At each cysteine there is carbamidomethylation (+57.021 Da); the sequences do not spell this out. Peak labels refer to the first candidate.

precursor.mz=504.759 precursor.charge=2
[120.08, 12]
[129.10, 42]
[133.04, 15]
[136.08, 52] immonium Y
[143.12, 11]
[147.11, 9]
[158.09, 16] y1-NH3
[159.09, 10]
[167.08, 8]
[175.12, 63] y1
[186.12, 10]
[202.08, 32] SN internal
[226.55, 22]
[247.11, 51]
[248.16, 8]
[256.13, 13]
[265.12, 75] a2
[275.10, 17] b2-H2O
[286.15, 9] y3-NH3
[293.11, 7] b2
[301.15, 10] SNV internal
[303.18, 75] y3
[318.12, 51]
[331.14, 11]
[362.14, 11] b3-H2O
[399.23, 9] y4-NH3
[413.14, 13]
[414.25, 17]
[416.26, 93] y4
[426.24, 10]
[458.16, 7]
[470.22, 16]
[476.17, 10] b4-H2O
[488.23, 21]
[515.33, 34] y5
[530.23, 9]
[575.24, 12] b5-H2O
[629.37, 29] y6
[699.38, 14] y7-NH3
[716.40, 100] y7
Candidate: EYSNVLGAR
Assignment confidence: secure, 99%
Mods: none | Molecular formula: C43H69N13O15 | Theoretical neutral mass: 1007.5036 Da | Bond coverage: 6 of 8 | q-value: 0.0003 | Protein: Galactokinase (Ferpe_0844, H9UBR7) | Neutral mass: 1007.503 Da | Stretches of unproven order: E1-Y2, G7-A8

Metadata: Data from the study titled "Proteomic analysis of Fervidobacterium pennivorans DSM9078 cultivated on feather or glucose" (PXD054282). Sample source (organism): Fervidobacterium pennivorans DSM 9078. The sample: strain: DSM 9078; genome: CP003260. The proteins underwent trypsin digestion. The measurements were made on Orbitrap Exploris 480.